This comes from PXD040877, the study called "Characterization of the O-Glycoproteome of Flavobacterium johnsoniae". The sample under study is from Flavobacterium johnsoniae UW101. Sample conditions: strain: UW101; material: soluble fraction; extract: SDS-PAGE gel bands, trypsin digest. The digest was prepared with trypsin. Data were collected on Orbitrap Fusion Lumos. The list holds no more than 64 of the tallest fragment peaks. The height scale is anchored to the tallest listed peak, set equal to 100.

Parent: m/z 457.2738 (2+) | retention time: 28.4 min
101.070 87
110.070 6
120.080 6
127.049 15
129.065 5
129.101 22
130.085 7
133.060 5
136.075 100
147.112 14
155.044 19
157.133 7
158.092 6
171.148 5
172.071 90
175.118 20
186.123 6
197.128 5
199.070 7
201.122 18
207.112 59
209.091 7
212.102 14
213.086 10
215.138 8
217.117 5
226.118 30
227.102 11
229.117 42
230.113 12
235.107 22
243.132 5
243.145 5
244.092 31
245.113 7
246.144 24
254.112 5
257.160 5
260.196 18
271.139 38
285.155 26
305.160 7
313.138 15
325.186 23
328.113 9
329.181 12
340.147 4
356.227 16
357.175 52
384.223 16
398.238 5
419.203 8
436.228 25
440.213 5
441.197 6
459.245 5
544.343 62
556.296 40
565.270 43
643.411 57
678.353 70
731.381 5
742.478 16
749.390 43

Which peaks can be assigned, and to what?
y1-H2O+ (129.101), y1-NH3+ (130.085), y1+ (147.112), b2-NH3+ (155.044), b2+ (172.071), a3+ (243.145), b3-NH3+ (254.112), y2+ (260.196), b3+ (271.139), GNI internal (285.155), VGNI internal (384.223), GNII internal (398.238), y5+ (544.343), y6+ (643.411), y7+ (742.478)

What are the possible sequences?
GNVVGNIIK
Match confidence: 99%
Likely interfering peptide: YAIENFR (2+), giving y1+ (175.118), b2+ (235.107), y3+ (436.228), y4+ (565.270), y5+ (678.353), y6+ (749.390)